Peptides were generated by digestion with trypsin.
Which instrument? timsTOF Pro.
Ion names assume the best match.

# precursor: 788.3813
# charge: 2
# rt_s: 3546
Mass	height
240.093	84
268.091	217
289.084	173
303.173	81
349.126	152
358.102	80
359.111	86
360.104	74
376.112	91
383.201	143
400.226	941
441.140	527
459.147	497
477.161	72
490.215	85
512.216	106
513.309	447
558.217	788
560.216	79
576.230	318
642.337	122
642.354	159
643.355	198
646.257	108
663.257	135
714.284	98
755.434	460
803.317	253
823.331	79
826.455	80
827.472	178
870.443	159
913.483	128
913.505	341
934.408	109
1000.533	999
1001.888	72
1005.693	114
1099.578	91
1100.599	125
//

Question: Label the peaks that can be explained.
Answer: y2 (303.17); y3 (400.23); y4 (513.31); y5 (642.35); y6 (755.43); y7 (826.46); y8 (913.51); y9 (1000.53); b2 (289.08); b3 (376.11); b4 (477.16); b5 (576.23); b6 (663.26); b9 (934.41); y3-NH3 (383.20); b3-H2O (358.10); b4-H2O (459.15); b5-H2O (558.22); b8-H2O (803.32)

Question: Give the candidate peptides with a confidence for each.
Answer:
  [+42.0106]-MDSTVSSALELPQR, very strong

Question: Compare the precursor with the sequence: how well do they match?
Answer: Expected m/z 788.3878; deviation -8.2 ppm.

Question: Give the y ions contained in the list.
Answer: y2, y3, y4, y5, y6, y7, y8 and y9.

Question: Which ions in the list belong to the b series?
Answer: b2, b3, b4, b5, b6 and b9.

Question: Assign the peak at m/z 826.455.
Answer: The m/z 826.455 peak is y7, meaning the last 7 residues (ALELPQR), charge 1+.